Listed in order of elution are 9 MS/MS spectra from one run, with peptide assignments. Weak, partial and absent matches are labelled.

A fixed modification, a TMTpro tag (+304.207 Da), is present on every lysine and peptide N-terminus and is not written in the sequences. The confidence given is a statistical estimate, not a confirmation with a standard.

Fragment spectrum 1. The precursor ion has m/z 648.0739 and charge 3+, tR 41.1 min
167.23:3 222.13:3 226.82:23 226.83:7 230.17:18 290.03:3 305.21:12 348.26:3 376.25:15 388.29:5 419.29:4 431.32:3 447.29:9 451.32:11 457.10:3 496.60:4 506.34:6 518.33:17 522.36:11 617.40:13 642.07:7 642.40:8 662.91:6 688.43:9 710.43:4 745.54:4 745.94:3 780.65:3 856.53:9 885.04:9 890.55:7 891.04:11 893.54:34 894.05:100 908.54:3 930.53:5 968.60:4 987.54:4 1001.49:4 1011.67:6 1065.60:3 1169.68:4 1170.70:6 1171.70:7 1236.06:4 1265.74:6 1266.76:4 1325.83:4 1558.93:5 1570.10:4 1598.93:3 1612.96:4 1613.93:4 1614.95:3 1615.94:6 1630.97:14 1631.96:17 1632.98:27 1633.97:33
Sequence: AAAVANQGKAK via the M+1 peak
Confidence: 99%
Molecular formula: C67[13C]21H152N18[15N]6O23
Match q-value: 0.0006
Neutral mass: 1941.200 Da (M+1 peak)
Residues the ladder does not order: N6-Q7
Matched peaks:
tag ion: 305.21
a(1): 348.26
b(1): 376.25
a(2): 419.29
b(2): 447.29
y(1): 451.32
y(4)++: 506.34
b(3): 518.33
y(2): 522.36
b(4): 617.40
precursor-NH3+++: 642.07
precursor-NH3+++ 13C: 642.40
y(7)++: 662.91
b(5): 688.43
b(9)++: 710.43
b(10)++: 745.94
b(7): 930.53
b(8): 987.54
y(4): 1011.67

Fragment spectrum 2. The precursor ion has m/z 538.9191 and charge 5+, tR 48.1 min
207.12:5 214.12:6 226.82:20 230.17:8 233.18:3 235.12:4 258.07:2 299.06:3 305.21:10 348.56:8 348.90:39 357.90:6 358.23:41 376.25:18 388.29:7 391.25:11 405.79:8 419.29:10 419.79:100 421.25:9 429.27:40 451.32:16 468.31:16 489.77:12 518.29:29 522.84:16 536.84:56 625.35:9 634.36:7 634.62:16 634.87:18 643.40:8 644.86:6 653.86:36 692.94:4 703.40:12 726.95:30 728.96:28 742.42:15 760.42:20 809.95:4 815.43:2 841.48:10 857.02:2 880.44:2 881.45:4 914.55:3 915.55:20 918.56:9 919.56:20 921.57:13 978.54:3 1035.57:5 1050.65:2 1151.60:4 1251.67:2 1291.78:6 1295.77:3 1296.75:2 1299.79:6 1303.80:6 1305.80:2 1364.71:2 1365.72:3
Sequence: TKPHVNVGTIGHVD[-18.0106]HGK
Confidence: 85%
Molecular formula: C102[13C]21H199N29[15N]6O31
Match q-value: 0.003
Neutral mass: 2689.559 Da
Residues the ladder does not order: T1-K2, T9-I10, D14-G16
Matched peaks:
int(PH-CO): 207.12
int(VN): 214.12
int(PH): 235.12
tag ion: 305.21
b(4)+++: 358.23
b(5)+++: 391.25
b(2)++: 419.79
y(5)++: 421.25
b(6)+++: 429.27
y(1): 451.32
b(3)++: 468.31
y(6)++: 489.77
y(7)++: 518.29
b(4)++: 536.84
y(9)++: 625.35
b(6)++: 643.40
y(10)-H2O++: 644.86
y(10)++: 653.86
y(11)++: 703.40
y(4): 742.42
y(12)++: 760.42
y(13)++: 809.95
y(5): 841.48
b(11)++: 857.02
y(6): 978.54
y(7): 1035.57

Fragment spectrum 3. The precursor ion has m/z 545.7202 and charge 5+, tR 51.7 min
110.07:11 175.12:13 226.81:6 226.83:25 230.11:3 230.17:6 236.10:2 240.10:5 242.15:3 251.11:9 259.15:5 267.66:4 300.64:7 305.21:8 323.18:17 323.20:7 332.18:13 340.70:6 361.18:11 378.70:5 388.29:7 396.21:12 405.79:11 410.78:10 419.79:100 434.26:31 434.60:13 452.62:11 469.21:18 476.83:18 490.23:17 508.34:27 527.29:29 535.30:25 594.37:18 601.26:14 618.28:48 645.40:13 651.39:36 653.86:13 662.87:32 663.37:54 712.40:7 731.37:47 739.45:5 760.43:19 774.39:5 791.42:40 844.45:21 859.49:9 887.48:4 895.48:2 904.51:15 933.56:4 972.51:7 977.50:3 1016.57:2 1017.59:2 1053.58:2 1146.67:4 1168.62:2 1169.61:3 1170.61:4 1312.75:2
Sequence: TKPH[+15.9949]VNVGTIGHVDHGK
Confidence: 50%
Close rivals: TKP[+15.9949]HVNVGTIGHVDHGK (prob. 25%)
Neutral mass: 2723.565 Da
Matched peaks for the leading candidate:
imm H: 110.07
tag ion: 305.21
y(3)++: 323.20
b(2)-H2O++: 410.78
b(2)++: 419.79
b(6)+++: 434.60
y(2): 508.34
y(7)++: 527.29
b(5)++: 594.37
y(3): 645.40
b(6)++: 651.39
y(10)-H2O++: 653.86
y(10)++: 662.87
y(11)++: 712.40
y(4): 760.43
y(5): 859.49
y(14)++: 895.48
y(7): 1053.58

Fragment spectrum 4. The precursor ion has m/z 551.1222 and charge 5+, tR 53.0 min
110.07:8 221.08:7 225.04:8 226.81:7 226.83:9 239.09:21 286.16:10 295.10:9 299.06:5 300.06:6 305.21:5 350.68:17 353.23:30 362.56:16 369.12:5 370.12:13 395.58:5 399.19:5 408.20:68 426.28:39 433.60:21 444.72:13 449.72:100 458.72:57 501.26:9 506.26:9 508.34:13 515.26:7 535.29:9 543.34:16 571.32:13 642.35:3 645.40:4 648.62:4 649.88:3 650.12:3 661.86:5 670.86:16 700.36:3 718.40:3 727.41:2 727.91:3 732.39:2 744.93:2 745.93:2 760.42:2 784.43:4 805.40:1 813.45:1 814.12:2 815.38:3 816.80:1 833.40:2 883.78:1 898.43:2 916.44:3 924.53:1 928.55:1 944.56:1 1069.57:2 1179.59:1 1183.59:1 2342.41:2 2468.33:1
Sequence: NKPHVNIGTIGH[+15.9949]VDHGK
Confidence: 70%
Neutral mass: 2750.575 Da
Matched peaks:
imm H: 110.07
tag ion: 305.21
b(4)+++: 362.56
b(5)+++: 395.58
b(2)++: 426.28
b(6)+++: 433.60
y(2): 508.34
y(7)++: 535.29
b(4)++: 543.34
y(9)++: 642.35
y(3): 645.40
y(10)-H2O++: 661.86
y(10)++: 670.86
y(11)-H2O++: 718.40
y(11)++: 727.41
y(11)++ 13C: 727.91
y(4): 760.42
y(12)++: 784.43
y(7): 1069.57

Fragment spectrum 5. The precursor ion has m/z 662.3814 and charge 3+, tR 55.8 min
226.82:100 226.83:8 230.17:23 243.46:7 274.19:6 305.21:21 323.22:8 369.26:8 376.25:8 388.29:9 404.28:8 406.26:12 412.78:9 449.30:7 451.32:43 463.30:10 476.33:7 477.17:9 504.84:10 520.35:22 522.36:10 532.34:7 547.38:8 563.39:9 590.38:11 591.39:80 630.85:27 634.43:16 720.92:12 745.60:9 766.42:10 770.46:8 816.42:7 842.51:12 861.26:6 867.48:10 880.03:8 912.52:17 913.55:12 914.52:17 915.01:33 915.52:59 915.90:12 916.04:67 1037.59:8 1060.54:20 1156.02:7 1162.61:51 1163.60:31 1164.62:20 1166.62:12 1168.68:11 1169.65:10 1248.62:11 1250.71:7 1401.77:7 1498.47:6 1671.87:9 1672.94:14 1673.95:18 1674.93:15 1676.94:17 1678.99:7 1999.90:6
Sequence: KSTPFAAQ[+0.9840]VAAER
Confidence: 60%
Neutral mass: 1984.122 Da
Matched peaks:
tag ion: 305.21
b(1)++: 369.26
b(2)++: 412.78
b(3)++: 463.30
b(8)++: 720.92
b(9)++: 770.46
y(8): 816.42
y(10): 1060.54
y(12): 1248.62

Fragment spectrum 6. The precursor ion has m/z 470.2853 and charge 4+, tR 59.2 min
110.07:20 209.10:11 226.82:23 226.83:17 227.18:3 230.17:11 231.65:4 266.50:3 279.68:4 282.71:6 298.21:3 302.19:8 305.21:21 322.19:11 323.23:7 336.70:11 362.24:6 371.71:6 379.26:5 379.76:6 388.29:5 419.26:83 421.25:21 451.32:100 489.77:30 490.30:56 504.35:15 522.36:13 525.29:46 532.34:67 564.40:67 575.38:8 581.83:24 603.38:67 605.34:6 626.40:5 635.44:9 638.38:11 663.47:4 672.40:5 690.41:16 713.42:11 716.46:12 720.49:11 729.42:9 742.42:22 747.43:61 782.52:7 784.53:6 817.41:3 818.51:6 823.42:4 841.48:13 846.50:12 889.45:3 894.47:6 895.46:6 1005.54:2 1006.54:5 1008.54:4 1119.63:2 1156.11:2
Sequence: NIAIIAHVD[-18.0106]HGK
Confidence: 85%
Molecular formula: C73[13C]14H142N20[15N]4O21
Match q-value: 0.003
Organism: Bdellovibrio bacteriovorus
Neutral mass: 1877.112 Da
Residues the ladder does not order: D9-G11
Matched peaks:
imm H: 110.07
int(AH): 209.10
int(II): 227.18
int(IAI): 298.21
tag ion: 305.21
int(IAH): 322.19
y(4)++: 371.71
b(1): 419.26
y(5)++: 421.25
y(1): 451.32
y(6)++: 489.77
a(2): 504.35
y(7)++: 525.29
b(2): 532.34
a(3): 575.38
y(8)++: 581.83
b(3): 603.38
y(9)++: 638.38
b(4): 716.46
y(4): 742.42
y(5): 841.48

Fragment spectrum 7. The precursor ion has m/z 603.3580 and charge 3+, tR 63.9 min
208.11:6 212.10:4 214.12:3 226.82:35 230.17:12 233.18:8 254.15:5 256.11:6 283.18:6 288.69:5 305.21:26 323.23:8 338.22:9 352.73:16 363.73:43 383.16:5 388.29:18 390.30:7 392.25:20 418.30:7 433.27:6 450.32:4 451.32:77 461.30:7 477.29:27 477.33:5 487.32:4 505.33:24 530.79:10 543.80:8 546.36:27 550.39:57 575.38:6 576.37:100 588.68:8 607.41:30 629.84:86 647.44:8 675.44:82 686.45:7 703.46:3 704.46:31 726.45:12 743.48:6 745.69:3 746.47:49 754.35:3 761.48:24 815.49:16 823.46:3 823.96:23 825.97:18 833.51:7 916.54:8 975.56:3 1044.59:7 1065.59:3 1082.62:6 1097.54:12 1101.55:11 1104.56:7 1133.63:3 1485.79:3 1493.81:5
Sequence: SIAVAST[-18.0106]MGPGVK
Confidence: 85%
Molecular formula: C68[13C]14H140N16[15N]4O22S
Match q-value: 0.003
Organism: Bdellovibrio bacteriovorus
Neutral mass: 1807.052 Da
Residues the ladder does not order: none
Matched peaks:
int(GPG): 212.10
int(PGV): 254.15
tag ion: 305.21
y(4)++: 352.73
b(1): 392.25
y(1): 451.32
a(2): 477.33
b(2)-H2O: 487.32
b(2): 505.33
y(2): 550.39
b(3): 576.37
y(3): 607.41
a(4): 647.44
b(4): 675.44
y(4)-H2O: 686.45
y(4): 704.46
b(5): 746.47
y(5): 761.48
b(6)-H2O: 815.49
b(6): 833.51
b(7): 916.54
y(7): 975.56
y(8)-H2O: 1044.59
y(9): 1133.63

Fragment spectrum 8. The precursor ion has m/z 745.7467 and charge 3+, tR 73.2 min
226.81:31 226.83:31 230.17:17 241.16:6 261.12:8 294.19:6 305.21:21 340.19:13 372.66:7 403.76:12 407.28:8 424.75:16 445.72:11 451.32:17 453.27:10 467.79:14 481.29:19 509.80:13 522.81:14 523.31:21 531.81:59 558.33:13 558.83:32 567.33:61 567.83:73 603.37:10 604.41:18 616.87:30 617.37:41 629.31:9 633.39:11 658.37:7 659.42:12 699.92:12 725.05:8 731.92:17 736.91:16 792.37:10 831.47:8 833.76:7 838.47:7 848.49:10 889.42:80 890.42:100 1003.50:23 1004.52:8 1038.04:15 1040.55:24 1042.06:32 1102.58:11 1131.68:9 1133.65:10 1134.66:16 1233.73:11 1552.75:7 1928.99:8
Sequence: RASAASITAVIPYYGYAR via the M+1 peak
Confidence: 90%
Molecular formula: C96[13C]7H161N25[15N]2O28
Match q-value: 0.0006
Organism: Bdellovibrio bacteriovorus
Neutral mass: 2234.218 Da (M+1 peak)
Residues the ladder does not order: R1-S6, Y14-R18
Matched peaks:
tag ion: 305.21
b(6)++: 424.75
b(7)++: 481.29
b(8)-H2O++: 522.81
b(8)-H2O++ 13C: 523.31
b(8)++: 531.81
b(9)-H2O++: 558.33
b(9)-H2O++ 13C: 558.83
b(9)++: 567.33
b(9)++ 13C: 567.83
b(10)++: 616.87
b(10)++ 13C: 617.37
y(5): 629.31
y(6): 792.37
b(6)-NH3: 831.47
b(6): 848.49
y(7): 889.42
y(7) 13C: 890.42

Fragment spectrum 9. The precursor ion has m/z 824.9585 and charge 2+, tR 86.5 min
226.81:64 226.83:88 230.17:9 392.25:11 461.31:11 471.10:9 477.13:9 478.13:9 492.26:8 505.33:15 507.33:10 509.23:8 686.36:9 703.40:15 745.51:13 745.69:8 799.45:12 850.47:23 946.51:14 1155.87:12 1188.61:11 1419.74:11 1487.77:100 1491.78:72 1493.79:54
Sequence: GVQNFILD[-18.0106]GFPR
Confidence: 35%
Neutral mass: 1647.902 Da
Matched peaks:
b(2): 461.31
y(6): 686.36
b(4): 703.40
y(7): 799.45
b(5): 850.47
y(8): 946.51
y(10): 1188.61

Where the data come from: Protease used: trypsin. The peptides were measured on Orbitrap Fusion Lumos.